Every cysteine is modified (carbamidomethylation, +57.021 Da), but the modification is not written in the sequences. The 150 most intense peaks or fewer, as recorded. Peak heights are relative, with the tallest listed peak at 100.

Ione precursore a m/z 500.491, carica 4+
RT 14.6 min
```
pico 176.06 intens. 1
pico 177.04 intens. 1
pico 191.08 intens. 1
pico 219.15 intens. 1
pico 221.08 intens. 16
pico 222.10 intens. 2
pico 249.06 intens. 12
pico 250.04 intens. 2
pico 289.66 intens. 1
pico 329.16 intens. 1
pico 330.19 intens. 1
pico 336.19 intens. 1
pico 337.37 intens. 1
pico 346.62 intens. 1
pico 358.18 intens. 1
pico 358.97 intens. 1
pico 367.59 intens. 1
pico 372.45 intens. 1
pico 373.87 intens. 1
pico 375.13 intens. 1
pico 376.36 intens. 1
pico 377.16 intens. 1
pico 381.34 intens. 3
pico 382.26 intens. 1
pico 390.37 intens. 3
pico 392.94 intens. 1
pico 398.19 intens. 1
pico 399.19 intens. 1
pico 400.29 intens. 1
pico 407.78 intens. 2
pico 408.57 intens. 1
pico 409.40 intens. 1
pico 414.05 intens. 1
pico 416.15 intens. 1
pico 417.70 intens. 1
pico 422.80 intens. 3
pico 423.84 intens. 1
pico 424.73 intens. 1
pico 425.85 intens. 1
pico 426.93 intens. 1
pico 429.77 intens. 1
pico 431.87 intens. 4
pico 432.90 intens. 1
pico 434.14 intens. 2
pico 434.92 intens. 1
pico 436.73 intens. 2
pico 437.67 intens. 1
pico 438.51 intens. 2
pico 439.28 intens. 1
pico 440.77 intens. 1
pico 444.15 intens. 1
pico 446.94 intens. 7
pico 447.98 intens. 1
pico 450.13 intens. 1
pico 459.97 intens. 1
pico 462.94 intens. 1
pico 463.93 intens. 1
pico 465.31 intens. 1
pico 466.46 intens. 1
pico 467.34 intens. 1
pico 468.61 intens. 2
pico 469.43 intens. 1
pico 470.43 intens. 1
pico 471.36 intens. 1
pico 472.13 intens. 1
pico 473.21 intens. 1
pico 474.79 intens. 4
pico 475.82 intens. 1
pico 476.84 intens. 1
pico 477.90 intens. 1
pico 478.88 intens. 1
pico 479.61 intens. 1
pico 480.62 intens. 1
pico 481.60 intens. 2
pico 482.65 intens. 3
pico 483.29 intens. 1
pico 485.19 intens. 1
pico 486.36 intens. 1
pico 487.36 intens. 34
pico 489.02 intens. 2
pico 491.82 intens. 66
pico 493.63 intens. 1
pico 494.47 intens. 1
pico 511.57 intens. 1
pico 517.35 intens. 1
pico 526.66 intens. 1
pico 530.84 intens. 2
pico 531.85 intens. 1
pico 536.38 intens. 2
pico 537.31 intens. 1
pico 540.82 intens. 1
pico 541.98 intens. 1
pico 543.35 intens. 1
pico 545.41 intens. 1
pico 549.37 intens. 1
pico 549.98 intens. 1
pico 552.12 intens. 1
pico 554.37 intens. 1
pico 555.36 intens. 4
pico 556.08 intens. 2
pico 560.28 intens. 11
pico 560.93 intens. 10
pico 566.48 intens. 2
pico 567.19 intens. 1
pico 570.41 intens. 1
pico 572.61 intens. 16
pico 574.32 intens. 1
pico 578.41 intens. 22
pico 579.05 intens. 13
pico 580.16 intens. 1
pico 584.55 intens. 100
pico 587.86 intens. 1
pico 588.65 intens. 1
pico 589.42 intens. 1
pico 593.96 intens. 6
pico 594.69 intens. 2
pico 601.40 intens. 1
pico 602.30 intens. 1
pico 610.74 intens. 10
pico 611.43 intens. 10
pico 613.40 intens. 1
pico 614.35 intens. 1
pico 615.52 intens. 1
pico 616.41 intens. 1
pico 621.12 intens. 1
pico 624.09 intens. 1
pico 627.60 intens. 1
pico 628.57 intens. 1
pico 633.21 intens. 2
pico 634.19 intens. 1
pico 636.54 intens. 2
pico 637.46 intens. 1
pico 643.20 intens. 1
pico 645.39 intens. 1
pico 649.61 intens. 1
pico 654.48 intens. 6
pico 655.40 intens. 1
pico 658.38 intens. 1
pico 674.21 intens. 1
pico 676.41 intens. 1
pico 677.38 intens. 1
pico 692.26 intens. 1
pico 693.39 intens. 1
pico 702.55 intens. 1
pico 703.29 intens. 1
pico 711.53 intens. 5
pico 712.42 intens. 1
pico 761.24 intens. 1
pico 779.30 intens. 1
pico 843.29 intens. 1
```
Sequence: TFSGGQNSTNLPHGHSTTR
Reliability: confident, 99%
Other possibilities: none found
Modified residues: none; Monoisotopic mass: 1997.9304 Da; Bond coverage: 6 of 18; Measured neutral mass: 1997.935 Da
Fragment ions:
446.94  y8^2+
610.74  y11^2+
654.48  y12^2+
711.53  y13^2+
474.79  y13^3+
555.36  y16^3+
584.55  y17^3+
249.06  b2
431.87  b9-18^2+
593.96  b12-18^2+
221.08  a2
560.28  y10^2+ or b6-18
578.41  b6 or y17-18^3+

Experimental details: Conditions of this sample: run type: standard; material: synthetic tryptic peptide pool. For these measurements the instrument was Orbitrap Fusion ETD and fragmentation was done by CID. Fragment m/z values are accurate only to about 0.5. Origin: chemical peptide synthesis.